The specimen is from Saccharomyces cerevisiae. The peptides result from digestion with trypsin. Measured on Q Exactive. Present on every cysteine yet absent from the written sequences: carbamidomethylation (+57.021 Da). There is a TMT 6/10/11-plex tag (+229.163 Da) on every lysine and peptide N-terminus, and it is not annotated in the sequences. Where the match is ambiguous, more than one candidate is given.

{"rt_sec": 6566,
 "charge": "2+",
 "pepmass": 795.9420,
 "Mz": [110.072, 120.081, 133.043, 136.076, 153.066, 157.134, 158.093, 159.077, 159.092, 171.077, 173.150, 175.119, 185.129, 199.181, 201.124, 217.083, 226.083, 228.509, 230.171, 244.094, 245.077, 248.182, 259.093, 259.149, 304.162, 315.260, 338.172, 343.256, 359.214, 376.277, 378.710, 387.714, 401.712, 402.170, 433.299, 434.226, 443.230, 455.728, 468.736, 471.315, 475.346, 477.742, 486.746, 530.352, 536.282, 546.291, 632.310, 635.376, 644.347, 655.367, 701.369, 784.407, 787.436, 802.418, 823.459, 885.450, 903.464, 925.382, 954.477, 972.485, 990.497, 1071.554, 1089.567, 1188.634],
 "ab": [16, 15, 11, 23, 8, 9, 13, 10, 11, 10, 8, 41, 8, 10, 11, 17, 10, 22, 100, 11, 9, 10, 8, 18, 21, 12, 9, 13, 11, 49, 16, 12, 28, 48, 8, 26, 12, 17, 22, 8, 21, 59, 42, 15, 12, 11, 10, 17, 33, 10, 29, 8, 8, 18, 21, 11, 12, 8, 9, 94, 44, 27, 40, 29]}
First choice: EIGDGTTSVVIIAS (prob. 0.99)
Formula: C66[13C]4H120N15[15N]O25
Calculated monoisotopic mass: 1589.8715 Da
Share of listed intensity explained: 36%
Bond coverage: 8 of 13
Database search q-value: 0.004
Organism: Saccharomyces cerevisiae
Stretches of unproven order: I2-D4, I11-S14
Interpreted peaks: 230.171: whole tag, 972.485: b8-H2O, 990.497: b8, 1089.567: b9, 644.347: b4, 1188.634: b10, 701.369: b5, 1071.554: b9-H2O, 802.418: b6, 903.464: b7, 359.214: b1, 885.450: b7-H2O, 159.077: y2-H2O, 787.436: precursor-NH3^2+, 784.407: b6-H2O